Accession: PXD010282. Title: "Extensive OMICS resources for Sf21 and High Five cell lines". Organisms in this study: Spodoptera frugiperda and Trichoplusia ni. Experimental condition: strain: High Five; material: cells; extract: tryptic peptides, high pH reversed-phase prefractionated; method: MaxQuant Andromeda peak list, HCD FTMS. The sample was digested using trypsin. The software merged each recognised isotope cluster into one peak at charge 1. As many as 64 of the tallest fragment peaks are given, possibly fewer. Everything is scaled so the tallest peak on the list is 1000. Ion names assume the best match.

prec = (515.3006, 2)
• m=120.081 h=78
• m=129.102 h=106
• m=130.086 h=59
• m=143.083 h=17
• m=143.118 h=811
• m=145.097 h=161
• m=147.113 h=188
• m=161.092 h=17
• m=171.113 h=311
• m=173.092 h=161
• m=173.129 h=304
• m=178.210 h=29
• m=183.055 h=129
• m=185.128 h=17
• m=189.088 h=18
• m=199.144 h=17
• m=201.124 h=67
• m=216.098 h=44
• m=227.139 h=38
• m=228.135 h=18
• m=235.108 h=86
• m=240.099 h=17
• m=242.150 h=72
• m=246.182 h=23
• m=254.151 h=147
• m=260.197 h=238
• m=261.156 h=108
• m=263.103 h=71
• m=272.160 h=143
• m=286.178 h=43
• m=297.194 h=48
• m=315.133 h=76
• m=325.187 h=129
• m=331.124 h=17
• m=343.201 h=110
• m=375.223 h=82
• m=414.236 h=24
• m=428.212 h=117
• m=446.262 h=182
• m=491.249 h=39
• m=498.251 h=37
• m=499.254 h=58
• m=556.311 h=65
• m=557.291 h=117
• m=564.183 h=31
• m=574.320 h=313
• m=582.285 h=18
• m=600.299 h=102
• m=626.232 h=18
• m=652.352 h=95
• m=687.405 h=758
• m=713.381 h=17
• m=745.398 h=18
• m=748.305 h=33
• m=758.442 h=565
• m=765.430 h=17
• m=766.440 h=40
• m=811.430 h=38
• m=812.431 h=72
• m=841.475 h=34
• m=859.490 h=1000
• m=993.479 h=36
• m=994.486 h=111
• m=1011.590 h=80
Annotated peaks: y1 +K 147.113, y2 +I 260.197, y3 +D 375.223, y4 +A 446.262, y5 +Q 574.320, y6 +L 687.405, y7 +A 758.442, y8 +T 859.490, b2 +GI 171.113, b3 +T 272.160, b4 +A 343.201, y1-H2O 129.102, y1-NH3 130.086, y5-H2O 556.311, y5-NH3 557.291, y8-H2O 841.475, b3-H2O 254.151, b4-H2O 325.187, a2 143.118, internal-TA-CO 145.097, internal-TA 173.092, internal-AL 185.128, internal-LQ 242.150, internal-ITA 286.178, internal-QAD 315.133, internal-TALQ 414.236, internal-LQAD 428.212
Proposed peptide: GITALQADIK, probability 99%
Modifications: none
Chemical formula: C45H80N12O15
Error: +0.0 ppm
Share of listed intensity explained: 75%
Cleavages seen: 8 of 9
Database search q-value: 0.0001
Order taken from the database: G1-I2